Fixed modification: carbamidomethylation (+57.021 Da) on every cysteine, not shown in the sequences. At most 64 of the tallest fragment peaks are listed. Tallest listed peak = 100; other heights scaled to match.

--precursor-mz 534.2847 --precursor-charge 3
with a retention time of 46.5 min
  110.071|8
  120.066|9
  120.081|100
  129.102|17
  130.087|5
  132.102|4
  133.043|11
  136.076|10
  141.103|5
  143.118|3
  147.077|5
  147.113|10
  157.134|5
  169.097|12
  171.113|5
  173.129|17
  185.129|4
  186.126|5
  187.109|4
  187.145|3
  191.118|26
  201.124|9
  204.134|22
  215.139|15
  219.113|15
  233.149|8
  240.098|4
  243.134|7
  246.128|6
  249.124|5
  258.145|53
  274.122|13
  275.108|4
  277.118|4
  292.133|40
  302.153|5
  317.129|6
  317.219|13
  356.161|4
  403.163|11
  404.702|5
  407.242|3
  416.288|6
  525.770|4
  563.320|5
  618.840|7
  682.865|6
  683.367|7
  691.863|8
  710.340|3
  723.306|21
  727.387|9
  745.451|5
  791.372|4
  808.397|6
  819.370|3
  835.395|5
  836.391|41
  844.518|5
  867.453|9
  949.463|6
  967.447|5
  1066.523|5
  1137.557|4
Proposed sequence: FAEQGSHVETVVIGK
Assignment confidence: secure, 99%
Precursor mass error: +4.1 ppm; Share of listed intensity explained: 40%; Bonds covered: 9 of 14; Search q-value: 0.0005; Taxon: Danio rerio; Cleavage: one end was not made by the enzyme
Assigned peaks:
  110.071 imm(H)
  120.081 imm(F)
  129.102 y(1)-H2O
  130.087 y(1)-NH3
  147.113 y(1)
  187.109 y(2)-NH3
  191.118 a(2)
  204.134 y(2)
  219.113 b(2)
  317.219 y(3)
  416.288 y(4)
  563.320 y(11)^2
  618.840 y(12)-NH3^2
  682.865 y(13)-H2O^2
  683.367 y(13)-H2O^2 iso1
  691.863 y(13)^2
  727.387 y(14)^2
  745.451 y(7)
  844.518 y(8)

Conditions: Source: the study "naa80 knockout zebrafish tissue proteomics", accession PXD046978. In terms of species, the sample is from Danio rerio. The sample: material: gut; genotype: wild type. Protease: trypsin. Acquired on Orbitrap Exploris 480 with HCD.